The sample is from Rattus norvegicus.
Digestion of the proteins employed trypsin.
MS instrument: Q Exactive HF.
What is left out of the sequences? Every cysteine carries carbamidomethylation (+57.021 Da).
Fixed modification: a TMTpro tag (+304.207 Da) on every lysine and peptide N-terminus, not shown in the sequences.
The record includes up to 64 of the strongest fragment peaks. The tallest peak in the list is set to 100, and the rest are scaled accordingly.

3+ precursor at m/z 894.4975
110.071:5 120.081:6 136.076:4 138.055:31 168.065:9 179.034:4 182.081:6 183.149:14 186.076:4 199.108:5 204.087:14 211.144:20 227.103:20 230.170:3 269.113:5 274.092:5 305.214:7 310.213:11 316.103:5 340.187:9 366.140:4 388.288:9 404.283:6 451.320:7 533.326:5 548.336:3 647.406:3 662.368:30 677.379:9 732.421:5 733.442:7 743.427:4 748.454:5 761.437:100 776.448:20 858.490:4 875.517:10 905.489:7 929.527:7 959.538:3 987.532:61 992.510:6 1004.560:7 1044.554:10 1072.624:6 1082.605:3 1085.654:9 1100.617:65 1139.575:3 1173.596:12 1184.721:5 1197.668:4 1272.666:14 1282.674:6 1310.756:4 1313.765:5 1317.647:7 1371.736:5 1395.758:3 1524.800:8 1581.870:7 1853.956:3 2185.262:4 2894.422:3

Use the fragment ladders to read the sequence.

Given a precursor m/z of 894.4975 and a charge of 3+, the neutral mass equals 2680.471 Da.

y ions in order from the C-terminus, measured from water plus a proton (19.018):
y1 182.081: +163.063 = Y
y2 269.113: +87.032 = S
y ion 929.527: +660.414 = a gap (residues unknown)
y ion 1044.554: +115.027 = D
y ion 1173.596: +129.042 = E
y ion 1272.666: +99.070 = V
y ion 1371.736: +99.070 = V
y ion 1581.870: +210.134 = a gap that may be L/I + P (this step gives no order)
End of the y ladder to MH+: 1099.61 = a gap (residues unknown)

b series, read from the N-terminus, beginning at a proton (1.007):
b1 404.283: +403.276 = V with the terminal +304.21
b2 533.326: +129.043 = E
b3 662.368: +129.042 = E
b4 761.437: +99.069 = V
b5 858.490: +97.053 = P
b6 987.532: +129.042 = E
b7 1100.617: +113.085 = L/I
b8 1197.668: +97.051 = P
b9 1310.756: +113.088 = L/I
b ion 2185.262: +874.506 = a gap (residues unknown)

The complement of y 929.527 lies 432.30 from b 2185.262: K(+304.21)
The complement of y 269.113 lies 228.11 from b 2185.262: a gap that may be D + L/I, or E + V, or M + P (this step gives no order)

These singly charged ions give only part of the sequence: VEEVPELPLVVEDK{228.11}SY. L = Leu or Ile.

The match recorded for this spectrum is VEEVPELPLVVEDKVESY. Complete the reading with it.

The gap of 228.11 is VE, calculated 228.111.
Calculated mass 2680.471 Da; observed 2680.471 Da.

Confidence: 0.99
Interpreted peaks: 136.076 [Y immonium], 182.081 [y1], 183.149 [LP-CO internal], 199.108 [PE-CO internal], 211.144 [LP internal], 227.103 [PE internal], 269.113 [y2], 305.214 [intact tag], 310.213 [PLV internal], 340.187 [PEL internal], 404.283 [b1], 533.326 [b2], 548.336 [DK internal], 647.406 [DKV internal], 662.368 [b3], 677.379 [EDK internal], 733.442 [a4], 743.427 [b4-H2O], 748.454 [KVES internal], 761.437 [b4], 776.448 [VEDK internal], 858.490 [b5], 929.527 [y5], 959.538 [a6], 987.532 [b6], 1044.554 [y6], 1072.624 [a7], 1082.605 [b7-H2O], 1100.617 [b7], 1173.596 [y7], 1197.668 [b8], 1272.666 [y8], 1310.756 [b9], 1371.736 [y9], 1581.870 [y11], 2185.262 [b14]